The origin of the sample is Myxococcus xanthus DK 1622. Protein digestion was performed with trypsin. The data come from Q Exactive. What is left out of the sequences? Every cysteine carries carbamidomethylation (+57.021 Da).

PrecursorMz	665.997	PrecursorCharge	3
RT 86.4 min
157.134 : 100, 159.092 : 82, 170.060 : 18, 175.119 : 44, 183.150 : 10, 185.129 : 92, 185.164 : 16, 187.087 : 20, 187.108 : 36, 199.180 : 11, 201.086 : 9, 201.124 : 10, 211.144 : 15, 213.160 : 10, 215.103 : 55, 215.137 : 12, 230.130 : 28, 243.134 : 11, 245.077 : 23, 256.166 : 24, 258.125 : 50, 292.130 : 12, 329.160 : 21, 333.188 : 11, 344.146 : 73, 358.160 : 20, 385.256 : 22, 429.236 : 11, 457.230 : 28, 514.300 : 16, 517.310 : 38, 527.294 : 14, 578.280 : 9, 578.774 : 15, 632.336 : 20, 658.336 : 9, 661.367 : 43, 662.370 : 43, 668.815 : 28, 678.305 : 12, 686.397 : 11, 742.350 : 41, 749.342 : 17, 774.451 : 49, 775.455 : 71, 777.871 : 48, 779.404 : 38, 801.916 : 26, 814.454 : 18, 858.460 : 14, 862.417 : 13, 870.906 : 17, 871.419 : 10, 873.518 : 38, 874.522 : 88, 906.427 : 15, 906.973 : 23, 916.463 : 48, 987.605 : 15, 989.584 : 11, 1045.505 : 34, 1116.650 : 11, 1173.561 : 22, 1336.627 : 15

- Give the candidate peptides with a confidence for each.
  ALAWAFYQEHFDALASR
Confidence in the match: firm

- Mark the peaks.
  157.134 a2 | 159.092 Imm-W | 175.119 y1 | 185.129 b2 | 230.130 int AW-28 | 256.166 b3 | 258.125 int AW | 292.130 int YQ | 329.160 int AWA | 333.188 y3 | 517.310 y5 | 578.280 y10-18^2 | 578.774 y10-17^2 | 632.336 y6 | 668.815 y11^2 | 742.350 y12^2 | 777.871 y13^2 | 779.404 y7 | 870.906 y14^2 | 906.427 y15^2 | 916.463 y8 | 1045.505 y9 | 1173.561 y10 | 1336.627 y11

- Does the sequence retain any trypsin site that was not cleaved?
  No missed sites.